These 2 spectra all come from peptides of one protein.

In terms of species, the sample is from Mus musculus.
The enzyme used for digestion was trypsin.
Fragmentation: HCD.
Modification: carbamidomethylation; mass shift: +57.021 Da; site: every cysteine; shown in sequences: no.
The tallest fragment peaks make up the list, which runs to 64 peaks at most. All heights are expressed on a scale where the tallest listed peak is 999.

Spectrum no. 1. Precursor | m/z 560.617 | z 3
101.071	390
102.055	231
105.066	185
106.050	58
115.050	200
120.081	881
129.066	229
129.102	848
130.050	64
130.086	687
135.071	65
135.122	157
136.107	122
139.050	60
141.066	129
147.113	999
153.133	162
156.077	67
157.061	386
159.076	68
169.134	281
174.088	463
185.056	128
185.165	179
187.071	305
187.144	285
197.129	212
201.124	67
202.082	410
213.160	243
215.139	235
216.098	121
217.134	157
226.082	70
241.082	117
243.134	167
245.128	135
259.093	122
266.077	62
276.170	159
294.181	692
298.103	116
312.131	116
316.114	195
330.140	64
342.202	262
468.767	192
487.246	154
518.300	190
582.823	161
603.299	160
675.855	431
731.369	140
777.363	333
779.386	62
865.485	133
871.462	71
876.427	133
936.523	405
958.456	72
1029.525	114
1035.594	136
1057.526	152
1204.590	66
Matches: {"NSQGEEVAQRSTVFK": "confident, 99%"}
Assignments: 147.113: y1 | 294.181: y2 | 197.129: y3 2+ | 865.485: y7 | 936.523: y8 | 468.767: y8 2+ | 1035.594: y9 | 518.300: y9 2+ | 582.823: y10 2+ | 675.855: y12 2+ | 202.082: b2 | 330.140: b3 | 129.102: y1-H2O | 130.086: y1-NH3 | 276.170: y2-H2O | 731.369: y13-NH3 2+ | 185.056: b2-NH3 | 312.131: b3-H2O | 174.088: a2 | 159.076: GE-CO internal | 187.071: GE internal | 201.124: TV internal | 216.098: SQ internal | 241.082: EE-H2O internal | 259.093: EE internal | 298.103: GEE-H2O internal | 316.114: GEE internal | 101.071: imm(Q) | 102.055: imm(E) | 120.081: imm(F)

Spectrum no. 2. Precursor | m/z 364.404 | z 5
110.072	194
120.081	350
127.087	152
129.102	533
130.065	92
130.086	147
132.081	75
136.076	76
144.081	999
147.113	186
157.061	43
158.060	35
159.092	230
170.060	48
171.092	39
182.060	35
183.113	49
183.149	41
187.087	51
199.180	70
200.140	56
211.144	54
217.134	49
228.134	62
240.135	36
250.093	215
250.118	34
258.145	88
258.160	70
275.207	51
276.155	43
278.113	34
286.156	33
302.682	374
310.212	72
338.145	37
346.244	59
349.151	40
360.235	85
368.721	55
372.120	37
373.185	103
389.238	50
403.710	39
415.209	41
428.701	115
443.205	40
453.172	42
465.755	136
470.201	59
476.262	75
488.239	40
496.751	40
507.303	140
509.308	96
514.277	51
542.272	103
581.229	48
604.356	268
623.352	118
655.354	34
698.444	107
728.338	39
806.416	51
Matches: {"FKAEHDQLLLNYAKK": "confident, 99%"}
Assignments: 147.113: y1 | 275.207: y2 | 346.244: y3 | 509.308: y4 | 623.352: y5 | 368.721: y6 2+ | 728.338: b6 | 428.701: b7 2+ | 655.354: b11 2+ | 129.102: y1-H2O | 130.086: y1-NH3 | 258.160: b2-H2O | 338.145: AEH internal | 349.151: NYA internal | 453.172: AEHD internal | 110.072: imm(H) | 120.081: imm(F) | 136.076: imm(Y)

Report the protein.
Lamin-B1 (Lmnb1, P14733).

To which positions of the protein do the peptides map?
FKAEHDQLLLNYAKK (111-125), NSQGEEVAQRSTVFK (534-548).

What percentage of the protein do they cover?
They account for 30 of the protein's 588 residues (5%).